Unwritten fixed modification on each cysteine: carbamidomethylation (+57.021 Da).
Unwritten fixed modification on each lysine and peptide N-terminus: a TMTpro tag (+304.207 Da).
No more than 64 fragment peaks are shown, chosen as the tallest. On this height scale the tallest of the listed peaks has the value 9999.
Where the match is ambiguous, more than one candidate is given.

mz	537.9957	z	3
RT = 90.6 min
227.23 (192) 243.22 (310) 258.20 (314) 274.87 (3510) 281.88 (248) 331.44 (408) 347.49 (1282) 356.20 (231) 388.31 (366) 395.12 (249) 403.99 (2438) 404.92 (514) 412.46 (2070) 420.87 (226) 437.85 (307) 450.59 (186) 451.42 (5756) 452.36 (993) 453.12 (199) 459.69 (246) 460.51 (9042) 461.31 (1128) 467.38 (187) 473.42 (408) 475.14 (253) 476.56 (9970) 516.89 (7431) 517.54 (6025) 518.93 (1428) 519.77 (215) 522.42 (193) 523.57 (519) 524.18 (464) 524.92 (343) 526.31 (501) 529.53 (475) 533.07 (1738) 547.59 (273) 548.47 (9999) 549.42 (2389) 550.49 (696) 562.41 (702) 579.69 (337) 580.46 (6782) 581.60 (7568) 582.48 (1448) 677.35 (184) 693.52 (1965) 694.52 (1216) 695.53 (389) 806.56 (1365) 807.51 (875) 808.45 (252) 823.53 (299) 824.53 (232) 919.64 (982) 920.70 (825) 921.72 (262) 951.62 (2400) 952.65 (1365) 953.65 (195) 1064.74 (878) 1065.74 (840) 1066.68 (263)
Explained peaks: y1 +K at 451.42, y2 +P at 548.47, y2++ at 274.87, y3++ +L at 331.44, b4 at 823.53, b4++ at 412.46, b5 +Q at 951.62, b5++ at 476.56, b6 +L at 1064.74, b6++ at 533.07, b7++ +P at 581.60, y1 isotope at 452.36, y2 isotope at 549.42, b5 isotope at 952.65
Call: EFLEQLPK (80%) / EQMLLLEK (15%)
Different peptides fit this precursor.
Neutral mass: 1610.965 Da

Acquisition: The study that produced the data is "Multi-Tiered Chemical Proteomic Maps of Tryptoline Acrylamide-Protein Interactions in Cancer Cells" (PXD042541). The sample derives from Homo sapiens. Proteolytic enzyme: trypsin. Fragmentation method: CID. Low-resolution MS/MS; allow 0.5 m/z on fragment masses.